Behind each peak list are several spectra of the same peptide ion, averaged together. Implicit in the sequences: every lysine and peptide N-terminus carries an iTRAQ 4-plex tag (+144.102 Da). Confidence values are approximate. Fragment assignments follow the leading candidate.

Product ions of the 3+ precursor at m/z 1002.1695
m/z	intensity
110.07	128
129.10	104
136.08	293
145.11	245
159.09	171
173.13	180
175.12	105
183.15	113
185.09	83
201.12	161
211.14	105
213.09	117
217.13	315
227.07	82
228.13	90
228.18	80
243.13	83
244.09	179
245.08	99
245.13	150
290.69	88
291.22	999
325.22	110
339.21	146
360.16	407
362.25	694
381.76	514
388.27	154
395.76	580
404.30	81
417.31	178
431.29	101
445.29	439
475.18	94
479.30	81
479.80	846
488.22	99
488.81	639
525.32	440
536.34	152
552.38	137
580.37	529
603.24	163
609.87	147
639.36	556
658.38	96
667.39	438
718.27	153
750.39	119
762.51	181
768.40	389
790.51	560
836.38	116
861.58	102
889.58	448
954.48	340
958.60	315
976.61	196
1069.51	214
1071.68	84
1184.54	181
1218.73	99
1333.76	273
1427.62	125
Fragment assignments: 291.22 y1 | 362.25 y2 | 525.32 y3 | 639.36 y4 | 768.40 y5 | 954.48 y6 | 1069.51 y7 | 1184.54 y8 | 1427.62 y10 | 836.38 y12(2+) | 417.31 b1 | 580.37 b2 | 290.69 b2(2+) | 339.21 b3(2+) | 790.51 b4 | 395.76 b4(2+) | 889.58 b5 | 445.29 b5(2+) | 976.61 b6 | 488.81 b6(2+) | 1218.73 b8 | 609.87 b8(2+) | 1333.76 b9 | 667.39 b9(2+) | 750.39 y5-18 | 958.60 b6-18 | 479.80 b6-18(2+) | 1071.68 b7-18 | 536.34 b7-18(2+) | 658.38 b9-18(2+) | 552.38 a2 | 762.51 a4 | 861.58 a5 | 173.13 internal SI-28 | 183.15 internal PI-28 | 185.09 internal DP-28 | 201.12 internal SI | 211.14 internal PI | 213.09 internal DP | 217.13 internal PF-28 | 227.07 internal ED-18 | 243.13 internal IE | 244.09 internal DQ | 245.08 internal ED | 245.13 internal PF | 360.16 internal DPF | 475.18 internal DPFD | 488.22 internal PFDQ | 603.24 internal PFDQD | 718.27 internal PFDQDD | 136.08 imm. Y | 159.09 imm. W | 145.11 tag ion
Candidate: KYPIVSIEDPFDQDDWENYAK
Assignment confidence: near certain
Also possible: n/a
Mods: only the fixed ones | Chemical formula: C130[13C]9H202N29[15N]3O42 | Monoisotopic mass: 3003.4867 Da | Matched intensity: 90% | Protein match: Enolase (ENO, Q8IJN7) | Residues the ladder does not order: I7-E8, P10-F11, D12-Q13

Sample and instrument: The sample is from Plasmodium falciparum. These are HCD spectra.